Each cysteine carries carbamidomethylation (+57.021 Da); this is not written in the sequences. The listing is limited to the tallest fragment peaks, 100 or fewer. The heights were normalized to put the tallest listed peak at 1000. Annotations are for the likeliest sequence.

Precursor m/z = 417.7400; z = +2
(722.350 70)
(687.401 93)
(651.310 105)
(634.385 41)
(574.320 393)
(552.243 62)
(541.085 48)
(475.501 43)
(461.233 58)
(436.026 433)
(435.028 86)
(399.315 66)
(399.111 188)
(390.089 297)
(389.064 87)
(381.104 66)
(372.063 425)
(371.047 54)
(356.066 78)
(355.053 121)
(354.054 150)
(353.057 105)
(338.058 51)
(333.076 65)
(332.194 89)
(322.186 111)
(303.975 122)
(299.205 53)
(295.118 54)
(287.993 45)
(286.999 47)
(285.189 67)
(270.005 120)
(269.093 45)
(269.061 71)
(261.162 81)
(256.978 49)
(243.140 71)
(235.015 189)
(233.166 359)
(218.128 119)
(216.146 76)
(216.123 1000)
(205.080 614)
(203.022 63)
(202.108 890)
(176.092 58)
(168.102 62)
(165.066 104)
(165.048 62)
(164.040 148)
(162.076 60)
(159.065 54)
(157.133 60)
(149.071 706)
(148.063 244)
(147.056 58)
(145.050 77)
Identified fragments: {"y3 +NAK": 332.194, "y4 +E": 461.233, "y5 +L": 574.320, "y6 +L": 687.401, "b2 +FL": 261.162, "a2": 233.166}
Call: FLLENAK (leaning)
Measured neutral mass: 833.465 Da

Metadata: Sample: Danio rerio. Experimental condition: material: photoreceptor outer segments (retina); genotype: wild type sibling; time: adult, 5 months; extract: sucrose gradient enriched outer segments. Enzymatic digestion was performed using trypsin. Fragmentation: HCD; instrument: Q Exactive HF.